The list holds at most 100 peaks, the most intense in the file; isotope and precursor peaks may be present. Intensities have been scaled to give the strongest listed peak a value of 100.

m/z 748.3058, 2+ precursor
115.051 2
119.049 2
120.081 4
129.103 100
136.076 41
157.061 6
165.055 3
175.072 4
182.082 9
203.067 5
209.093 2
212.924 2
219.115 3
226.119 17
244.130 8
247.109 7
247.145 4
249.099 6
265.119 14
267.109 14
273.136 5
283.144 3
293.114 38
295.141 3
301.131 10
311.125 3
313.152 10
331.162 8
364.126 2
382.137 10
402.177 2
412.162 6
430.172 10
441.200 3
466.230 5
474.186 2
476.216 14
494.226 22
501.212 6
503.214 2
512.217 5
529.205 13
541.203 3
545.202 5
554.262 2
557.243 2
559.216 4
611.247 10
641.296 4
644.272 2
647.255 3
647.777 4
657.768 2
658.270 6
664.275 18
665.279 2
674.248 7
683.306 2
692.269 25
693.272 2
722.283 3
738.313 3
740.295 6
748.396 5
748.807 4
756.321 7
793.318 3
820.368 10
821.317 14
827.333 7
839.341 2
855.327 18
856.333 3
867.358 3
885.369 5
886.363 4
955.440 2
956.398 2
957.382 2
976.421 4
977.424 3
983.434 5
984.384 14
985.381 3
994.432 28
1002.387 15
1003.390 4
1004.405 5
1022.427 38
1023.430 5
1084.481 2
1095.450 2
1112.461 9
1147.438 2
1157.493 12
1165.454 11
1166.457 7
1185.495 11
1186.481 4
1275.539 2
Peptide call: SDKYFDEHYEY
Certainty: almost certain, 99%
Mods: none; Elemental formula: C69H86N14O24; Intensity explained: 58%; Cleavages seen: 9 of 10; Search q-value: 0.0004; Source protein: Cyclin-dependent kinases regulatory subunit 2 (CKS2, P33552); Species: Homo sapiens; Observed mass: 1494.597 Da; Order not fixed by the main ion series: S1-D2
Fragment assignments: immonium Y (136.076), b8 (1022.427), y2-H2O (293.114), a8 (994.432), b4 (494.226), y6 (855.327), y7 (1002.387), internal-EH (267.109), b4-H2O (476.216), y7-H2O (984.384), internal-FDEH (529.205), a9 (1157.493), b9 (1185.495), y8 (1165.454), y4 (611.247), internal-HY (301.131), internal-EHY (430.172), internal-DEH (382.137), b3-H2O (313.152), y1 (182.082), b3 (331.162), internal-DK (244.130), b6 (756.321), y8 M+1 (1166.457), internal-EH-H2O (249.099), internal-EHY-H2O (412.162), y5 (740.295), b8 M+1 (1023.430), internal-DEHY (545.202), b8-H2O (1004.405), internal-HY-CO (273.136), b7 (885.369), a4 (466.230), b2 (203.067), y7 M+1 (1003.390), internal-EHYE (559.216), a2 (175.072), immonium F (120.081), b5 (641.296), y5-H2O (722.283), b7-H2O (867.358), y7-H2O M+1 (985.381), y2 (311.125), y6 M+1 (856.333), b6-H2O (738.313), internal-DKYF (554.262), y8-H2O (1147.438), y3 (474.186), internal-DEH-H2O (364.126), y9-H2O (1275.539), b10^2 (657.768)

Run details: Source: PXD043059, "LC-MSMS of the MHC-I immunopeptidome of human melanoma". The biological material was derived from Homo sapiens. Protease: none. Instrument = orbitrap.